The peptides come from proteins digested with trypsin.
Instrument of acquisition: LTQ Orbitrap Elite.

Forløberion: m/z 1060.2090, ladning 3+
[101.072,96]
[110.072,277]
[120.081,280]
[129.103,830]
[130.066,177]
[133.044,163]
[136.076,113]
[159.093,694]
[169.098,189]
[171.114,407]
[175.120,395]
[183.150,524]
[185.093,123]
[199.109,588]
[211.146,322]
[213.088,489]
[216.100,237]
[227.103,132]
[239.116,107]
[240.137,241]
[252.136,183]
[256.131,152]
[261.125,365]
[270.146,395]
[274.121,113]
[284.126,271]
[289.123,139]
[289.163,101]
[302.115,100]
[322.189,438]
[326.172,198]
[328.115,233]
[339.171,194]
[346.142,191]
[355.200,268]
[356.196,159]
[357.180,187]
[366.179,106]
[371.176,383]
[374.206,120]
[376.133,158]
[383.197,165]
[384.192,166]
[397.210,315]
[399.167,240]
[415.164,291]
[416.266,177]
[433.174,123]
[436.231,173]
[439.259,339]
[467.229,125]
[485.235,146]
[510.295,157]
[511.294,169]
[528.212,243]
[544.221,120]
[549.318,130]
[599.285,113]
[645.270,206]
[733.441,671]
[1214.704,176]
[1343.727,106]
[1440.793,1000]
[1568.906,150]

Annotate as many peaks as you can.
y1+ +R at 175.120, y3+ +GG at 289.163, y4+ +F at 436.231, y5+ +I at 549.318, y7+ +AI at 733.441, y12+ at 1214.704, y13+ +E at 1343.727, y14+ +P at 1440.793, y15+ +K at 1568.906, b2+ +TP at 199.109, b3+ +A at 270.146, b4+ +S at 357.180, b5+ +Q at 485.235, b6+ +C[Carbamidomethyl] at 645.270, b3-H2O+ at 252.136, b4-H2O+ at 339.171, b5-H2O+ at 467.229, a2+ at 171.114, PAS internal at 256.131, PEG internal at 284.126, IDP internal at 326.172, DPD internal at 328.115, EKP internal at 355.200, C[Carbamidomethyl]PI internal at 371.176, SQC[Carbamidomethyl] internal at 376.133, PEGV internal at 383.197, PASQ internal at 384.192, PIDA internal at 397.210, PDW internal at 399.167, PIID internal at 439.259, PIDAI internal at 510.295, PDWE internal at 528.212, PASQC[Carbamidomethyl] internal at 544.221, Imm-Q at 101.072, Imm-F at 120.081, Imm-C(cam) at 133.044, Imm-W at 159.093

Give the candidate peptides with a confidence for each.
#1 TPASQC[Carbamidomethyl]PIIDPDWEKPEGVPIDAIIFGGR: very high

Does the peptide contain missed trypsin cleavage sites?
None present.